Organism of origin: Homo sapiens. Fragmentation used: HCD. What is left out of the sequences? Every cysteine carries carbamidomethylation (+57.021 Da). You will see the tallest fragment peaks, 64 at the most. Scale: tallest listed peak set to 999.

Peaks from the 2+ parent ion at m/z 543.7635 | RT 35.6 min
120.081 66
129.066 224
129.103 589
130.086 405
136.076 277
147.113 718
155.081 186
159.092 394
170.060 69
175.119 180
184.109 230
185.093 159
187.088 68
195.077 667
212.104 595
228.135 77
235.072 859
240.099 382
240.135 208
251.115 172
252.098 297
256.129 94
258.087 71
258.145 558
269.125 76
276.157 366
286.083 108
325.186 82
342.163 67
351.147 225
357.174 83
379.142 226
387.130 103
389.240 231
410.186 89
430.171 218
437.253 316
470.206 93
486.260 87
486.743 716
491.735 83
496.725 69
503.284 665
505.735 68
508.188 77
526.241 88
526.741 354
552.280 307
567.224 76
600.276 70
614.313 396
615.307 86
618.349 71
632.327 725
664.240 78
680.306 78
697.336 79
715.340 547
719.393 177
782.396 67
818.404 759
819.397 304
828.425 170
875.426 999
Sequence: NPGWENLEK
Probability: 99%
Modifications: none
Cleavages seen: 8 of 8
Observed mass: 1085.512 Da
Order not fixed by the main ion series: none
Peak annotations: 129.10: y1-H2O, 130.09: y1-NH3, 147.11: y1, 155.08: int. PG, 159.09: W immonium, 184.11: a2, 195.08: b2-NH3, 212.10: b2, 228.14: int. NL, 251.12: b3-H2O, 252.10: b3-NH3, 258.15: y2-H2O, 269.13: b3, 276.16: y2, 389.24: y3, 430.17: int. WEN, 470.21: int. PGWE, 486.26: y4-NH3, 486.74: y8++, 503.28: y4, 567.22: b5-NH3, 614.31: y5-H2O, 632.33: y5, 697.34: int. PGWENL, 818.40: y6, 875.43: y7